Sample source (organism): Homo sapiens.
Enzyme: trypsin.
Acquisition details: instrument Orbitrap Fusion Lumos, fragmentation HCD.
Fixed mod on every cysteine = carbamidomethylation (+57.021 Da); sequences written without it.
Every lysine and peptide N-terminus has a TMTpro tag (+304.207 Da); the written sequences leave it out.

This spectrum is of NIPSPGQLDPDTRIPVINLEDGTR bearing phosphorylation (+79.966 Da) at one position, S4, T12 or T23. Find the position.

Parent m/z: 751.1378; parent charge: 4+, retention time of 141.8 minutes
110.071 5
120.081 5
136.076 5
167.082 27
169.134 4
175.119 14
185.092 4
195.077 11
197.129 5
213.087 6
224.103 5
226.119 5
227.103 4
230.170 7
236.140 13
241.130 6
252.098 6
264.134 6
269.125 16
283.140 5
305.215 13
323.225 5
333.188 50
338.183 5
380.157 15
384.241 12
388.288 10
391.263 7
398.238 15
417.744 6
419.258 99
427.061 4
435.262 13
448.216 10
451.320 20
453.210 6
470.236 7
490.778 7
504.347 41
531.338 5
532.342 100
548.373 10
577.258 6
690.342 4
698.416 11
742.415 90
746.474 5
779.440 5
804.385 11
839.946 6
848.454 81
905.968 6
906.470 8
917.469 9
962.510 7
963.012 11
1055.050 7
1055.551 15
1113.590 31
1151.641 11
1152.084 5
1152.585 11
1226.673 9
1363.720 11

The site is S4, and the peptide is written NIPS(+79.97)PGQLDPDTRIPVINLEDGTR. The modification must be on S4, not on T12, to fit y13 2+ at 742.415, y15 2+ at 848.454 and y17 2+ at 962.510. The assignment to S4 agrees with y3 at 333.188, y13 2+ at 742.415 and y10 at 1113.590, while the assignment to T23 does not.

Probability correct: 99%
Peak annotations: 169.134 [int. PV-CO], 175.119 [y1], 185.092 [int. DP-CO], 197.129 [int. PV], 213.087 [int. DP], 283.140 [int. PGQ], 305.215 [intact tag], 333.188 [y3], 391.263 [a1], 419.258 [b1], 448.216 [y4], 470.236 [int. PDTR], 504.347 [a2], 532.342 [b2], 577.258 [y5], 690.342 [y6], 698.416 [b4-H3PO4], 742.415 [y13 2+], 804.385 [y7], 839.946 [y15-NH3 2+], 848.454 [y15 2+], 905.968 [y16 2+], 906.470 [y16 2+ iso1], 917.469 [y8], 962.510 [y17 2+], 963.012 [y17 2+ iso1], 1055.050 [y19 2+], 1055.551 [y19 2+ iso1], 1113.590 [y10], 1226.673 [y11]